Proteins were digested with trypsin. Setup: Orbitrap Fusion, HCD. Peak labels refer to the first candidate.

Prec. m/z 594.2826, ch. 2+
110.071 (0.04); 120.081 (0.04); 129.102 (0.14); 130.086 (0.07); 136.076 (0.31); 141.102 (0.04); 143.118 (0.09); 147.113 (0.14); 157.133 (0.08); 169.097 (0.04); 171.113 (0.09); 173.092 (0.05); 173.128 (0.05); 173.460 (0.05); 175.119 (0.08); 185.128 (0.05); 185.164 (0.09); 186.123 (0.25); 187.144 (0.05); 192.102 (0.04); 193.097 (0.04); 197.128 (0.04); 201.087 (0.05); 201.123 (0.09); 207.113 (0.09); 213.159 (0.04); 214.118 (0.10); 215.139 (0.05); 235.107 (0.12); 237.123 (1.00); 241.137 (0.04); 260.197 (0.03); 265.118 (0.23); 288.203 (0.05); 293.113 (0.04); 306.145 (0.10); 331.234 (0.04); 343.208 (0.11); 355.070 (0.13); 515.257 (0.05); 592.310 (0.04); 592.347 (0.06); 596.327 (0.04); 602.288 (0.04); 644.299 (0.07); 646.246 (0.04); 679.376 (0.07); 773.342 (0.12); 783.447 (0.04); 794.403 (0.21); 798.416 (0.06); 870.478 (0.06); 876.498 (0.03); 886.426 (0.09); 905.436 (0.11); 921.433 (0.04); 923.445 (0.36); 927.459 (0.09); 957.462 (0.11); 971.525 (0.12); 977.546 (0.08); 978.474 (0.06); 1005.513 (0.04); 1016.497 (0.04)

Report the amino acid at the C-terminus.
K, lysine.

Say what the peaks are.
147.11 → y1
260.20 → y2
331.23 → y3
679.38 → y6
794.40 → y7
923.45 → y8
265.12 → b2
129.10 → y1-H2O
130.09 → y1-NH3
905.44 → y8-H2O
237.12 → a2
157.13 → internal AI-CO
185.13 → internal AI
293.11 → internal YE
136.08 → imm Y

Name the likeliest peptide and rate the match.
TYEN(+0.98)GYQAIK
Estimated probability: 99%

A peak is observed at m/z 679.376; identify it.
m/z 679.376 is y6: the last 6 residues (GYQAIK), charge 1+.